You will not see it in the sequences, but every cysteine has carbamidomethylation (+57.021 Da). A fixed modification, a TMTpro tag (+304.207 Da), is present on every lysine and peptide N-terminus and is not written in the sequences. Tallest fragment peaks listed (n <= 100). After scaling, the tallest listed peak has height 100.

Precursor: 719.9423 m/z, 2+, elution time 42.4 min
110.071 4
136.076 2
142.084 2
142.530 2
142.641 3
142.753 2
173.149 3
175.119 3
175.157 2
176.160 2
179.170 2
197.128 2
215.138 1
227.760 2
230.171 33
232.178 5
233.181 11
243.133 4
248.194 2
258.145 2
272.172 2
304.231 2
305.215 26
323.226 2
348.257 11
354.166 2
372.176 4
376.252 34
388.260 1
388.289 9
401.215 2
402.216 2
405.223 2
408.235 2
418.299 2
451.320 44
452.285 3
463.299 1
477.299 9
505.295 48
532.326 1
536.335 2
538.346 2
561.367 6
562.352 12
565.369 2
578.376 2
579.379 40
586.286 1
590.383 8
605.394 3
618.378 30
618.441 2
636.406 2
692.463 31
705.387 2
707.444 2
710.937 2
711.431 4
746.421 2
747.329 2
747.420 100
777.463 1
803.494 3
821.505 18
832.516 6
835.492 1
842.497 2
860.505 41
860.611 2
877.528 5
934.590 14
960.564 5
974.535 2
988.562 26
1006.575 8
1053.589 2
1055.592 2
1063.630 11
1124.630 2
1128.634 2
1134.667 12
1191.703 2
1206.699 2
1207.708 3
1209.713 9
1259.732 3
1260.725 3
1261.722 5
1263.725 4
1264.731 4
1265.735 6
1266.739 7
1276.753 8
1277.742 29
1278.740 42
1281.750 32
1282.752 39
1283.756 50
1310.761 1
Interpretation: AELEIQK - 0.50 or AELELQK - 0.50
The I/L forms fit the peaks equally well.
Observed mass: 1437.870 Da
Ions assigned (top candidate): 215.14 is internal EL-CO; 243.13 is internal EL; 305.22 is intact tag; 348.26 is a1; 354.17 is internal ELE-H2O; 372.18 is internal ELE; 376.25 is b1; 451.32 is y1; 477.30 is a2; 505.30 is b2; 561.37 is y2-H2O; 562.35 is y2-NH3; 579.38 is y2; 590.38 is a3; 618.38 is b3; 692.46 is y3; 710.94 is p-H2O++; 711.43 is p-NH3++; 747.42 is b4; 803.49 is y4-H2O; 821.51 is y4; 842.50 is b5-H2O; 860.51 is b5; 934.59 is y5; 960.56 is a6; 988.56 is b6; 1063.63 is y6

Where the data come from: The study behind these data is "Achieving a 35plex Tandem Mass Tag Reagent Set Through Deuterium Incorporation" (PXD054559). organism=Homo sapiens. Sample details: material: cells. Proteins were cut into peptides with trypsin. Spectra were acquired by HCD fragmentation.